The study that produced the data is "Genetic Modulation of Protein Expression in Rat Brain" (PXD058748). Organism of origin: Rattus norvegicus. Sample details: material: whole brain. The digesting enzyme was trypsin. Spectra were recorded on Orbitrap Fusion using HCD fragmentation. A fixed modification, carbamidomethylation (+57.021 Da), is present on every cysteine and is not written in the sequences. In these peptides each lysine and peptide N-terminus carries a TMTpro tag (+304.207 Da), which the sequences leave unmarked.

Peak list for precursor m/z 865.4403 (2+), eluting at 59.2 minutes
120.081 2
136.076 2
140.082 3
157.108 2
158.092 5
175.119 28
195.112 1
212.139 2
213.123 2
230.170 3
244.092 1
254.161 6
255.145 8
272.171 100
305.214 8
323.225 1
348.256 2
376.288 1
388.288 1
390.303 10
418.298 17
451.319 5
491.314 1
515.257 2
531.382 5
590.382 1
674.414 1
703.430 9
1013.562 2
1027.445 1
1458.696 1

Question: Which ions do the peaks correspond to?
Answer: y(2) at 272.17; y(1) at 175.12; b(1) at 418.30; a(1) at 390.30; b(4) at 703.43; cleaved tag at 305.21; y(2)-NH3 at 255.15; y(2)-H2O at 254.16; y(1)-NH3 at 158.09; b(2) at 531.38; y(1)-H2O at 157.11; Imm-F at 120.08; Imm-Y at 136.08; y(4) at 515.26; b(6) at 1013.56; internal-DQ at 244.09; b(10) at 1458.70; y(8) at 1027.45

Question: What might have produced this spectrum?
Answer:
  IIGDYFSDQDPR (99%)

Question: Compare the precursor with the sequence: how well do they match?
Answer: The m/z should be 865.4395 in theory, so the error is +1.0 ppm.

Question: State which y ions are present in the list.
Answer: y1, y2, y4 and y8.

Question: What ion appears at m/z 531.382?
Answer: m/z 531.382 is assigned as b(2), that is, the first 2 residues (II), charge 1+.